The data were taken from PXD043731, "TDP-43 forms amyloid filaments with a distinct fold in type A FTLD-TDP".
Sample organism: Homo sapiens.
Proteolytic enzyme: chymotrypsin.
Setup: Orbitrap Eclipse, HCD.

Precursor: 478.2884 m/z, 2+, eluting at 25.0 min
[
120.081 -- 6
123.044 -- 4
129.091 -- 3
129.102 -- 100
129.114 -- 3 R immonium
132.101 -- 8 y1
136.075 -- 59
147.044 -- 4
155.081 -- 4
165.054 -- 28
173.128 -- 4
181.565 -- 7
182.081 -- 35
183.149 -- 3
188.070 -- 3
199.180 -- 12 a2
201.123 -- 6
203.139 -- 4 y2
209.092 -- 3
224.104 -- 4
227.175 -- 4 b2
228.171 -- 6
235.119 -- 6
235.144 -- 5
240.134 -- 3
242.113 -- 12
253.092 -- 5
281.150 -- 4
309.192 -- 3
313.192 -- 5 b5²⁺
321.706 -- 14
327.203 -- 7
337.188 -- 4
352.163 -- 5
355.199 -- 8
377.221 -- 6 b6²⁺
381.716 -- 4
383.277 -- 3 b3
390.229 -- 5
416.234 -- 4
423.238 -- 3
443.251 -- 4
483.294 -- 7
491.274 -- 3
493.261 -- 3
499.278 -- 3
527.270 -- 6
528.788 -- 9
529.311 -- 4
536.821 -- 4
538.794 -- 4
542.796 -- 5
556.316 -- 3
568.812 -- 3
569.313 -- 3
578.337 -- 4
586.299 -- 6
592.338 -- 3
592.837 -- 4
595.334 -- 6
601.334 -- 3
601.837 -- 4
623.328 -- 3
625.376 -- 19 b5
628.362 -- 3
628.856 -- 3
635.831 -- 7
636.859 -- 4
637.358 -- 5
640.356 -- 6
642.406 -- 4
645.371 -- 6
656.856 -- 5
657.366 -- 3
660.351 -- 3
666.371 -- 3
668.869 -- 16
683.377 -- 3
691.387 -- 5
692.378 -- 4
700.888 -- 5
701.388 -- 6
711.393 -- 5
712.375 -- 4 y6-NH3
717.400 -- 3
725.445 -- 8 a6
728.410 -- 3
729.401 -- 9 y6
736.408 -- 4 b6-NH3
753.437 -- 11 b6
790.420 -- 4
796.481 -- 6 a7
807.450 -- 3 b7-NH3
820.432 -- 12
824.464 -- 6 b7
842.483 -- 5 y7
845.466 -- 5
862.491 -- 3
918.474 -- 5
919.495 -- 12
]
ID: IIRQNQAL - fairly confident, 90%
Monoisotopic mass: 954.5611 Da | Matched intensity: 17% | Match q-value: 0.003 | Protein: Major vault protein (MVP, Q14764) | Residues: 167-174 | Protein's organism: Homo sapiens | Cleavage: one end was not made by the enzyme | Order taken from the database: Q4-N5